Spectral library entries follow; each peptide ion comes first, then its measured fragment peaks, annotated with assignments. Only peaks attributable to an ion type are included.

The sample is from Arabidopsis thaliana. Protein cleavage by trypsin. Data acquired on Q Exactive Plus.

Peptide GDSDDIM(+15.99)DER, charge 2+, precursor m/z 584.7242
86.097 53 Imm-L/I
102.055 17 Imm-E
112.087 23 Imm-R-NH3
145.061 40 a2
173.056 68 b2
175.119 35 y1
304.159 86 y2
318.091 34 internal-DSD
357.104 24 b4-H2O
419.188 36 y3
502.226 40 y4-CH4SO
566.224 100 y4
615.309 36 y5-CH4SO
679.309 28 y5
730.334 28 y6-CH4SO
909.357 31 y7
Chance of being right: 99%

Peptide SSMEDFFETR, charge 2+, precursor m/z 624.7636
102.055 14 Imm-E
104.053 100 Imm-M
120.081 31 Imm-F
147.076 25 a2
158.092 9 y1-NH3
175.071 23 b2
175.119 15 y1
191.084 8 internal-SM-CO
219.079 7 internal-SM
233.095 13 internal-ME-CO
261.090 15 internal-ME
276.166 32 y2
288.100 20 b3-H2O
376.119 10 internal-MED
405.209 14 y3
552.276 27 y4
699.346 41 y5
814.372 66 y6
925.407 15 y7-H2O
943.414 61 y7
1074.453 28 y8
Chance of being right: 99%